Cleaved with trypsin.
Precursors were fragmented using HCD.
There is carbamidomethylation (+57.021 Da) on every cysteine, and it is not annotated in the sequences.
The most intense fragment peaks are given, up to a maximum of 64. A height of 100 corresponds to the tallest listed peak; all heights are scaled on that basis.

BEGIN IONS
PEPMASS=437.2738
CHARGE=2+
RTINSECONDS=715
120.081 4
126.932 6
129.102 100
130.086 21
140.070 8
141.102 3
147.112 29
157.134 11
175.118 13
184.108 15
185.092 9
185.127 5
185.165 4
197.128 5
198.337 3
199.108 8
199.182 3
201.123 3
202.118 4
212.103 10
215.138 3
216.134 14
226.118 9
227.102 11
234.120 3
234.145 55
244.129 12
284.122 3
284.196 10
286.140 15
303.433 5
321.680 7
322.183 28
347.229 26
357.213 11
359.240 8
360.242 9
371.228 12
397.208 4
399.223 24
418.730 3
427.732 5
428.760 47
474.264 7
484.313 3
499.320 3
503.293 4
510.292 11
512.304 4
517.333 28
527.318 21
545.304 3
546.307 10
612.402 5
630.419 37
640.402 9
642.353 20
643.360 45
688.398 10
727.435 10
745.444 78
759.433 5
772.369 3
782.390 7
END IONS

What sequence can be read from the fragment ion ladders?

From precursor m/z 437.2738 and charge 2+, the neutral mass comes to 872.533 Da.

From a start of water plus a proton (19.018), the y ions read from the C-terminal end:
y1 147.112: +128.094 = K
y2 234.145: +87.033 = S
y3 347.229: +113.084 = L/I
y5 517.333: +170.104 = possibly A + V, or G + L/I
y6 630.419: +113.086 = L/I
y7 745.444: +115.025 = D
From: last y ion; to: whole peptide (MH+); difference: 128.10 = K

b series (read from the N-terminus; start 1.007, a proton):
b2 244.129: +243.122 = possibly D + K, or R + S
b3 357.213: +113.084 = L/I
b5 527.318: +170.105 = possibly A + V, or G + L/I
b6 640.402: +113.084 = L/I
b7 727.435: +87.033 = S
Delta mass, final b ion to full peptide (MH+ minus water): 128.09 = K

Partial sequence: KDL<gap 170.105>LSK. Leu and Ile weigh the same, so both are written L.

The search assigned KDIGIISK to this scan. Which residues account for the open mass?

Gap 170.105 -> GI (170.106)
Whole peptide: calculated 872.533 Da, measured 872.533.

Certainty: 99%
Peak annotations:
y1 147.112
y2 234.145
y3 347.229
y5 517.333
y6 630.419
y7 745.444
b2 244.129
b3 357.213
b5 527.318
b6 640.402
b7 727.435
y1-H2O 129.102
y1-NH3 130.086
y5-H2O 499.320
y6-H2O 612.402
b2-H2O 226.118
b2-NH3 227.102
b4-NH3 397.208
b4-NH3++ 199.108
b5-NH3 510.292
a2 216.134
prec-NH3++ 428.760
IS internal 201.123
IGI internal 284.196
DIG internal 286.140
GIIS internal 371.228
DIGI internal 399.223